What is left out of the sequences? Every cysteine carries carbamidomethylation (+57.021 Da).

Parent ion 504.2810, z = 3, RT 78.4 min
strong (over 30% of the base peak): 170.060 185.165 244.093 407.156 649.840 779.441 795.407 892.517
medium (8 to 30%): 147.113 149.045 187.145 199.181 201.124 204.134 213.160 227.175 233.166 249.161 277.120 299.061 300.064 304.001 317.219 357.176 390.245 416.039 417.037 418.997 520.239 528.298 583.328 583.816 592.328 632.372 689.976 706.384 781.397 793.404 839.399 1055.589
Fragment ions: {"147.11": "y1", "390.25": "y3", "632.37": "y5", "779.44": "y6", "892.52": "y7", "1055.59": "y8", "528.30": "y8++", "592.33": "y9++", "649.84": "y10++", "706.38": "y11++", "213.16": "b2", "583.82": "y9-NH3++", "185.17": "a2", "201.12": "int LS", "244.09": "int DQ", "277.12": "int FE", "357.18": "int LDQ", "407.16": "int DQY", "520.24": "int LDQY"}
Best match: VLDQYIFELSRK (very strong)
PTMs: none; Bond coverage: 9 of 11; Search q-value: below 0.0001; Measured neutral mass: 1509.821 Da; Residues the ladder does not order: E8-L9, S10-R11

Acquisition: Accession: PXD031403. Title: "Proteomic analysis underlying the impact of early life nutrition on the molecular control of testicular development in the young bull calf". Biological source: Bos taurus. Sample details: material: testes parenchyma. Protease: trypsin. Acquisition details: instrument Q Exactive, fragmentation HCD.